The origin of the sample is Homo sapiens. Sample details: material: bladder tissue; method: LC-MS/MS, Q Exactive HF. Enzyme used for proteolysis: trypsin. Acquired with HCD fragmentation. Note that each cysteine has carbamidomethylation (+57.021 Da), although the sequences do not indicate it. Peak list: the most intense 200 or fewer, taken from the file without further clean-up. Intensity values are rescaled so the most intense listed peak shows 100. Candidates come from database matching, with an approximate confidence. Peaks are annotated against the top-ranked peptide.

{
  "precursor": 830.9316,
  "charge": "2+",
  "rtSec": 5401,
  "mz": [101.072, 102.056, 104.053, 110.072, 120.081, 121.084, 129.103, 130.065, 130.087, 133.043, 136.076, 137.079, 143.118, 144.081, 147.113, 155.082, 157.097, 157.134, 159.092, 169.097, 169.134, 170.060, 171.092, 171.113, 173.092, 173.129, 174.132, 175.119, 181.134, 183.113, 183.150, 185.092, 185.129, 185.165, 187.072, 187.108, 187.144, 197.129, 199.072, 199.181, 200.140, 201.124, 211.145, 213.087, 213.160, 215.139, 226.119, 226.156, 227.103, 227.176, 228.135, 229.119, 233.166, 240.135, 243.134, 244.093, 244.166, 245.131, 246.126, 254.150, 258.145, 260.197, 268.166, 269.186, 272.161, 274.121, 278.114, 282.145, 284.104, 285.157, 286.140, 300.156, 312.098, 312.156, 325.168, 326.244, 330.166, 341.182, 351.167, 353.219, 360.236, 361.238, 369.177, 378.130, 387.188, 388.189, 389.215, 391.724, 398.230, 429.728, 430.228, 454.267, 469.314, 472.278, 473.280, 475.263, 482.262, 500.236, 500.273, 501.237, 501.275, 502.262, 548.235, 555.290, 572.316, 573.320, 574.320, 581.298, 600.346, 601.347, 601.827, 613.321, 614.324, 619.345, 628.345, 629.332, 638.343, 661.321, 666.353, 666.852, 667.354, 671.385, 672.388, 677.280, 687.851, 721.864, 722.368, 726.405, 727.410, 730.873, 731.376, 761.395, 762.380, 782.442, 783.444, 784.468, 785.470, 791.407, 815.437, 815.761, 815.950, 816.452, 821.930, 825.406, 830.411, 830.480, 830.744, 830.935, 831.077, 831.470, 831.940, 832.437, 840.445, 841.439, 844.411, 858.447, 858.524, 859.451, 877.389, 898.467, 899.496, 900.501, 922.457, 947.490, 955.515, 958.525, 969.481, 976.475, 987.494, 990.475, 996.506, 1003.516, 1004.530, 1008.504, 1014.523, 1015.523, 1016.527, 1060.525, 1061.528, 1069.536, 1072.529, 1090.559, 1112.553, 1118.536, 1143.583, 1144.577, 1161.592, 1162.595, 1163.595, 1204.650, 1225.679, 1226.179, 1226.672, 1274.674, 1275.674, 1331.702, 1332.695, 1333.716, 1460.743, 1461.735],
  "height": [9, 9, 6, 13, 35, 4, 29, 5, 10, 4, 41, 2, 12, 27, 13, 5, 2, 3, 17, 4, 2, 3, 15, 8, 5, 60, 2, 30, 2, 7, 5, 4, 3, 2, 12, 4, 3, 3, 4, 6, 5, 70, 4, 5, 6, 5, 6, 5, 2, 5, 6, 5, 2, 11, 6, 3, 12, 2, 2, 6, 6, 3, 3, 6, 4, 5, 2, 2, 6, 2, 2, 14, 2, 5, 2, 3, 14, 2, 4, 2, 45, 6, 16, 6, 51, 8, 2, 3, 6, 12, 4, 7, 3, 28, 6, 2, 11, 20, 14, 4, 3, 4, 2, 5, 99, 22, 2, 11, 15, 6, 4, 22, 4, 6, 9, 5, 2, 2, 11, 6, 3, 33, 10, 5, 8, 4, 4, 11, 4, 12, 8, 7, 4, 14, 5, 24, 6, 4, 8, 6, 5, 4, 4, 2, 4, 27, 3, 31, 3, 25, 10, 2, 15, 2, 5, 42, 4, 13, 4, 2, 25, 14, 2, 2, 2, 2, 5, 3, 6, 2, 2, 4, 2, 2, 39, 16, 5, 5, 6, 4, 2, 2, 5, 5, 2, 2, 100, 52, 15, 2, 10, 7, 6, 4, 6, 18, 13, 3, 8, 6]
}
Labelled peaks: y1 +R at 175.119 | y3 +GK at 360.236 | y4 +D at 475.263 | y5 +P at 572.316 | y6 +V at 671.385 | y7 +I at 784.468 | y8 +D at 899.496 | y9 +D at 1014.523 | y10 +F at 1161.592 | y10++ at 581.298 | y11 +I at 1274.674 | y12 +G at 1331.702 | y12++ at 666.353 | y13 +E at 1460.743 | y13++ at 730.873 | b2 +SL at 201.124 | b3 +E at 330.166 | b4 +G at 387.188 | b5 +I at 500.273 | b8 +FDD at 877.389 | b9 +I at 990.475 | y5-NH3 at 555.290 | y9-H2O at 996.506 | y10-H2O at 1143.583 | y13-H2O++ at 721.864 | b2-H2O at 183.113 | b3-H2O at 312.156 | b4-H2O at 369.177 | b5-H2O at 482.262 | b6-H2O at 629.332 | a2 at 173.129 | a5 at 472.278 | prec-H2O++ at 821.930 | prec++ at 830.935 | int GI-CO at 143.118 | int VP-CO at 169.134 | int GI at 171.113 | int PD-CO at 185.092 | int IV-CO at 185.165 | int EG at 187.072 | int VP at 197.129 | int PD at 213.087 | int IV at 213.160 | int LE-CO at 215.139 | int DI at 229.119 | int LE at 243.134 | int LEG-H2O at 282.145 | int LEG at 300.156 | int FDD at 378.130 | immonium E at 102.056 | immonium F at 120.081 | immonium F 13C at 121.084 | a2 13C at 174.132 | y3 13C at 361.238 | b4 13C at 388.189 | a5 13C at 473.280 | b5 13C at 501.275 | y5 13C at 573.320 | y5 13C2 at 574.320 | y12++ 13C at 666.852 | y12++ 13C2 at 667.354 | y6 13C at 672.388 | y13-H2O++ 13C at 722.368 | y13++ 13C at 731.376 | y7 13C at 785.470 | y8 13C at 900.501 | y9 13C at 1015.523 | y9 13C2 at 1016.527 | y10-H2O 13C at 1144.577 | y10 13C at 1162.595 | y10 13C2 at 1163.595 | y11 13C at 1275.674 | y12 13C at 1332.695 | y13 13C at 1461.735
Proposed sequence: SLEGIFDDIVPDGKR
Confidence: 99%
Mass error: +1.1 ppm
Matched intensity: 58%
Protein's organism: Homo sapiens
Measured neutral mass: 1659.849 Da
Stretches of unproven order: S1-L2, G13-K14